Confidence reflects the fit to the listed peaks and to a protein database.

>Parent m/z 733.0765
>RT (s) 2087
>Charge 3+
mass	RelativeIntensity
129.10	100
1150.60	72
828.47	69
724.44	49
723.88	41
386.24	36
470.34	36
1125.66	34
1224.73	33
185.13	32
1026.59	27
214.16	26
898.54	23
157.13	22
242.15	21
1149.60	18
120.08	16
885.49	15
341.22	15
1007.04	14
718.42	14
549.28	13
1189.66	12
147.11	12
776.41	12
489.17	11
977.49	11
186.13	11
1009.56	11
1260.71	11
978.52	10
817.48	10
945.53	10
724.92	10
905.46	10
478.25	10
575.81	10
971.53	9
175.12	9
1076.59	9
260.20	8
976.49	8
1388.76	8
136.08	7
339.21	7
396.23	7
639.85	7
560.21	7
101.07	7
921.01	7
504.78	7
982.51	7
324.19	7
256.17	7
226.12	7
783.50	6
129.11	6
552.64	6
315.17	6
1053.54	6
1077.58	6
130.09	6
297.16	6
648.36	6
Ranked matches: {"LAATANPGLQALMQVSGVKAEK": "99%"}
Mods: none | Molecular formula: C95H165N27O30S | Calculated monoisotopic mass: 2196.1936 Da | Bond coverage: 13 of 21 | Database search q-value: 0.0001 | Observed mass: 2196.208 Da
Fragment assignments:
129.10 → y1-18
828.47 → y16^2
185.13 → b2
157.13 → a2
885.49 → y17^2
1007.04 → y20^2
718.42 → y7
1189.66 → y11
147.11 → y1
1260.71 → y12
817.48 → y8
945.53 → y9
971.53 → y19^2
1076.59 → y10
1388.76 → y13
339.21 → b4-18
396.23 → PGLQ internal
101.07 → immonium Q
921.01 → y18^2
256.17 → b3
315.17 → QVS internal
130.09 → y1-17
297.16 → QVS-18 internal

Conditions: The material is from Desulfofundulus sp. TPOSR. Conditions of this sample: strain: TPOSR (DSM 110707); genome: GCF_011393055.1; material: cells; treatment: lactate (20 mM) as electron donor; time: mid-exponential phase. The proteins underwent trypsin digestion. Mass spectrometer: Orbitrap Exploris 480. Fragmentation method: HCD.